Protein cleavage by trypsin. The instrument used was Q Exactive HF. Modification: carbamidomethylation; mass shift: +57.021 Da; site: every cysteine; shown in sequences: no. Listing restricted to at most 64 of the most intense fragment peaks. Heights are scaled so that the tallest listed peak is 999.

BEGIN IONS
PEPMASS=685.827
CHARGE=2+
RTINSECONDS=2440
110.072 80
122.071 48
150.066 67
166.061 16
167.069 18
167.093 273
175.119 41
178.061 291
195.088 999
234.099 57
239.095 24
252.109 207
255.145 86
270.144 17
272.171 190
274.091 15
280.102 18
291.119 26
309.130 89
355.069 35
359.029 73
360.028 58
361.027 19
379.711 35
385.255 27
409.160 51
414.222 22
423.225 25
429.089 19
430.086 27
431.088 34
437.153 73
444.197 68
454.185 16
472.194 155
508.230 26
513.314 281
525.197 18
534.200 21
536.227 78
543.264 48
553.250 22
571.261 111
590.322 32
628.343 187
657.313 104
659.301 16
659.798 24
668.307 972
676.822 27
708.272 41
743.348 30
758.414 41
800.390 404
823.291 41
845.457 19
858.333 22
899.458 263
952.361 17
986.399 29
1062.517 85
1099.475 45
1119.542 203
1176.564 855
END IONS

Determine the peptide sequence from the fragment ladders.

The precursor's neutral mass is 1369.639 Da, given m/z 685.827 and charge 2+.

y series, reading in from the C-terminus, initial value water plus a proton (19.018):
y1 175.119: +156.101 = R
y2 272.171: +97.052 = P
y3 385.255: +113.084 = L/I
y4 513.314: +128.059 = Q
y5 628.343: +115.029 = D
y7 800.390: +172.047 = perhaps D + G (order unknown)
y8 899.458: +99.068 = V
y9 1062.517: +163.059 = Y
y10 1119.542: +57.025 = G
y11 1176.564: +57.022 = G
Delta (MH+ - last y): 194.08 = perhaps G + H (order unknown)

We read the b series from the N-terminus, starting from a proton (1.007):
b2 195.088: +194.081 = perhaps G + H (order unknown)
b3 252.109: +57.021 = G
b4 309.130: +57.021 = G
b5 472.194: +163.064 = Y
b6 571.261: +99.067 = V
b? 858.333: +287.072 = a stretch that the mass alone does not identify
b? 986.399: +128.066 = Q
b? 1099.475: +113.076 = L/I
From the last b ion to the whole peptide (MH+ - H2O): 253.16 = perhaps P + R (order unknown)

These singly charged ions give only part of the sequence: (194.081 Da)GGYV(172.047 Da)DQLPR. Mass does not tell L from I, so L stands for either.

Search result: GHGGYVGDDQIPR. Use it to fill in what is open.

194.081: GH, 194.080 by calculation
172.047: GD, 172.048 by calculation
Its calculated mass is 1369.637 Da, and the precursor gives 1369.639.

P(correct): 99%
Labelled peaks:
immonium H	110.072
a2	167.093
y1	175.119
b2	195.088
b3-18	234.099
b3	252.109
y2-17	255.145
y2	272.171
b4-18	291.119
b4	309.130
y3	385.255
a5	444.197
b5-18	454.185
b5	472.194
y4	513.314
a6	543.264
b6-18	553.250
b6	571.261
y5	628.343
y12^2	657.313
precursor-18^2	676.822
y7	800.390
b9	858.333
y8	899.458
b10	986.399
y9	1062.517
b11	1099.475
y10	1119.542
y11	1176.564